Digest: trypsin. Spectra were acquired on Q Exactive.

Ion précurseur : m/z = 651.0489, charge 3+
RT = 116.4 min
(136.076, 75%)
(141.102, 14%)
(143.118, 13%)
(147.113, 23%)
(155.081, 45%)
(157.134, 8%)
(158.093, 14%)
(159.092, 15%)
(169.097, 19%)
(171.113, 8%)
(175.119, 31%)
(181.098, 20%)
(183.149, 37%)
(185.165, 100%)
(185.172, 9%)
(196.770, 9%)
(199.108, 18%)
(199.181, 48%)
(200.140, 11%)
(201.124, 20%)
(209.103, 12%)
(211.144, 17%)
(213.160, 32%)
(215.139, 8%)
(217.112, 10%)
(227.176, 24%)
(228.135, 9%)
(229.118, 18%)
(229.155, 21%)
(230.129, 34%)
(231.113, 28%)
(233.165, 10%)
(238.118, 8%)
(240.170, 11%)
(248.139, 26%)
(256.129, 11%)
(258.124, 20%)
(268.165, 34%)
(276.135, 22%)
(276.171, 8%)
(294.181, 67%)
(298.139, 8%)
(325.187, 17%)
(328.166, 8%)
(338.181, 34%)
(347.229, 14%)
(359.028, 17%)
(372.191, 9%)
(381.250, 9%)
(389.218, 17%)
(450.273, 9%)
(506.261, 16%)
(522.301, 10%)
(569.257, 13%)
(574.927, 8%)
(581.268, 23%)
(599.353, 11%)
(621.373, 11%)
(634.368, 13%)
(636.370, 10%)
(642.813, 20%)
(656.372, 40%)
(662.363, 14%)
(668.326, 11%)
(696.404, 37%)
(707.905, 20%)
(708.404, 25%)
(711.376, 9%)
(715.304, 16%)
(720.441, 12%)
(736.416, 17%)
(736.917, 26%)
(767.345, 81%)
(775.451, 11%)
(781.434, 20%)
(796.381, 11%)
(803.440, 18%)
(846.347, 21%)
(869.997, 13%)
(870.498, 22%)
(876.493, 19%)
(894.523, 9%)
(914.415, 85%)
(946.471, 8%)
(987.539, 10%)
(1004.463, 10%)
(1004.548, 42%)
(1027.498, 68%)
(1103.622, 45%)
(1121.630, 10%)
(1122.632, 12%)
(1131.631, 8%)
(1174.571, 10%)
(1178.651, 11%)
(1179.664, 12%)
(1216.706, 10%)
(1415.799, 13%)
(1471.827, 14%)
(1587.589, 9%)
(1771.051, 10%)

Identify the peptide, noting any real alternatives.
  LVGPLGPTLVQTLRPDFK (near certain, 99%)

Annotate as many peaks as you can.
147.113: y1; 185.165: a2; 213.160: b2; 238.118: internal GPT-H2O; 256.129: internal GPT; 268.165: internal GPL; 276.171: y2-H2O; 294.181: y2; 325.187: internal GPLG; 506.261: y4; 662.363: y5; 707.905: y12++; 708.404: y12++ M+1; 736.416: y13++; 736.917: y13++ M+1; 775.451: y6; 869.997: y16++; 870.498: y16++ M+1; 876.493: y7; 1004.548: y8; 1103.622: y9; 1216.706: y10; 1471.827: y13

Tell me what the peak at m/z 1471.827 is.
For m/z 1471.827, the assignment is y13: the last 13 residues (GPTLVQTLRPDFK), charge 1+.

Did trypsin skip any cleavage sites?
No.

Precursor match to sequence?
Since the calculated m/z is 651.0507, the error works out to -2.7 ppm.

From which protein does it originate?
1-acylglycerol-3-phosphate O-acyltransferase ABHD5 (abhd5a, A0A8P4KG74), residues 239 to 256.